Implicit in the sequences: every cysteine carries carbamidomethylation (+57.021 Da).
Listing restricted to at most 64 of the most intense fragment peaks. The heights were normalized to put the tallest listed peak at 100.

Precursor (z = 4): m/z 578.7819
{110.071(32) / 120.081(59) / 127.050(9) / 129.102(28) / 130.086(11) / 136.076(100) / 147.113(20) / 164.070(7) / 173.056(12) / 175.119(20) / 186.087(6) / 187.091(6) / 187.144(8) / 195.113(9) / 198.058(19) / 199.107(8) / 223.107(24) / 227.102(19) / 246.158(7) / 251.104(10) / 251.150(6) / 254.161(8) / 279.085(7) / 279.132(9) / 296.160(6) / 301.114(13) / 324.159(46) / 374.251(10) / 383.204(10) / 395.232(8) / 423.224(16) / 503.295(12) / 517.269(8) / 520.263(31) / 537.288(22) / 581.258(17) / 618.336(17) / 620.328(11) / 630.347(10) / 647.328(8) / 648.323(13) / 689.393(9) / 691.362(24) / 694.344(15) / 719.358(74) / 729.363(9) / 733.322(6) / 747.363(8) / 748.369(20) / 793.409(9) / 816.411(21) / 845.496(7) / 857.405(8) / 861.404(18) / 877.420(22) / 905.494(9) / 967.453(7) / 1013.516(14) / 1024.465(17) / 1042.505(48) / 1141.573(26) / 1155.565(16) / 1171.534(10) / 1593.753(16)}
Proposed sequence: RPEHQAPPEVFYNEDEARK
Probability: 0.99
Modifications: none | Molecular formula: C101H150N30O33 | Mass error: +0.1 ppm | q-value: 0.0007 | Residues whose order the peaks leave open: R1-P2, P8-E9, E14-D15, A17-R18
Fragment annotation:
{110.071(32) <Imm-H> / 120.081(59) <Imm-F> / 127.050(9) <none> / 129.102(28) <y1-H2O> / 130.086(11) <y1-NH3> / 136.076(100) <Imm-Y> / 147.113(20) <y1> / 164.070(7) <none> / 173.056(12) <none> / 175.119(20) <none> / 186.087(6) <none> / 187.091(6) <none> / 187.144(8) <none> / 195.113(9) <internal-PP> / 198.058(19) <none> / 199.107(8) <internal-PE-CO> / 223.107(24) <none> / 227.102(19) <internal-PE> / 246.158(7) <none> / 251.104(10) <none> / 251.150(6) <none> / 254.161(8) <b2> / 279.085(7) <none> / 279.132(9) <none> / 296.160(6) <none> / 301.114(13) <none> / 324.159(46) <none> / 374.251(10) <y3> / 383.204(10) <b3> / 395.232(8) <none> / 423.224(16) <internal-PPEV> / 503.295(12) <y4> / 517.269(8) <none> / 520.263(31) <b4> / 537.288(22) <none> / 581.258(17) <none> / 618.336(17) <none> / 620.328(11) <a5> / 630.347(10) <none> / 647.328(8) <none> / 648.323(13) <b5> / 689.393(9) <none> / 691.362(24) <a6> / 694.344(15) <none> / 719.358(74) <b6> / 729.363(9) <none> / 733.322(6) <none> / 747.363(8) <y6> / 748.369(20) <none> / 793.409(9) <none> / 816.411(21) <b7> / 845.496(7) <none> / 857.405(8) <none> / 861.404(18) <y7> / 877.420(22) <none> / 905.494(9) <none> / 967.453(7) <none> / 1013.516(14) <none> / 1024.465(17) <y8> / 1042.505(48) <b9> / 1141.573(26) <b10> / 1155.565(16) <none> / 1171.534(10) <y9> / 1593.753(16) <y13>}

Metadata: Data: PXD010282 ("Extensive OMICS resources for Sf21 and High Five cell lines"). Species in the dataset: Spodoptera frugiperda and Trichoplusia ni. Sample details: strain: Sf21; material: cells; extract: tryptic peptides, high pH reversed-phase prefractionated; method: MaxQuant Andromeda peak list, HCD FTMS. Proteolytic enzyme: trypsin. Peaks come from MaxQuant's processed lists, in which most multiply charged fragments are given as 1+.